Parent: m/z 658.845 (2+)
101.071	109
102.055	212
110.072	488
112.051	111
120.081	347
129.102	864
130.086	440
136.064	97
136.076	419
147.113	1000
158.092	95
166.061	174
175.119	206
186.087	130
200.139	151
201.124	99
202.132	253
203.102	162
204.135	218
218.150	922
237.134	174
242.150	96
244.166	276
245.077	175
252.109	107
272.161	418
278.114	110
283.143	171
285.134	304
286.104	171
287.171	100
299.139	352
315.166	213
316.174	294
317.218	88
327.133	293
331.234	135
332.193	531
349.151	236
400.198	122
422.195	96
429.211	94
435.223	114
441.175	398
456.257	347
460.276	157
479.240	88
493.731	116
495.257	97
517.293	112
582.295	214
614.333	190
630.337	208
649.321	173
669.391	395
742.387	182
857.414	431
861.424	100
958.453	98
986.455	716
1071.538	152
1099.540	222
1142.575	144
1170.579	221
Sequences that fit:
1) RALDSAQDELAK	0.99
Elemental formula: C54H93N17O21
Theoretical neutral mass: 1315.6732 Da
Intensity explained: 45%
Neutral mass: 1315.675 Da
Order taken from the database: R1-D4, S5-A6
Fragment ions: 101.07 [Imm-Q]; 102.06 [Imm-E]; 129.10 [y1-H2O]; 130.09 [y1-NH3]; 147.11 [y1]; 200.14 [y2-H2O]; 201.12 [y2-NH3]; 218.15 [y2]; 331.23 [y3]; 429.21 [b8++]; 456.26 [b4]; 460.28 [y4]; 493.73 [b9++]; 614.33 [b6]; 742.39 [b7]; 857.41 [b8]; 861.42 [y8]; 958.45 [y9-H2O]; 986.46 [b9]; 1071.54 [y10-H2O]; 1099.54 [b10]; 1142.58 [y11-H2O]; 1170.58 [b11]
Further peaks fit a co-eluting peptide: FHHNIPPSALGK, charge 2, m/z 659.36; its peaks: 204.14 [y2]; 285.13 [b2]; 317.22 [y3]; 422.20 [b3]; 649.32 [b5]; 669.39 [y7]

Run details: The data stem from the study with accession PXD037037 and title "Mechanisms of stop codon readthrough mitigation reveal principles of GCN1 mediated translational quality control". Species in the dataset: Caenorhabditis elegans and Homo sapiens. The peptides result from digestion with trypsin. Fragmentation: HCD; instrument: Q Exactive HF.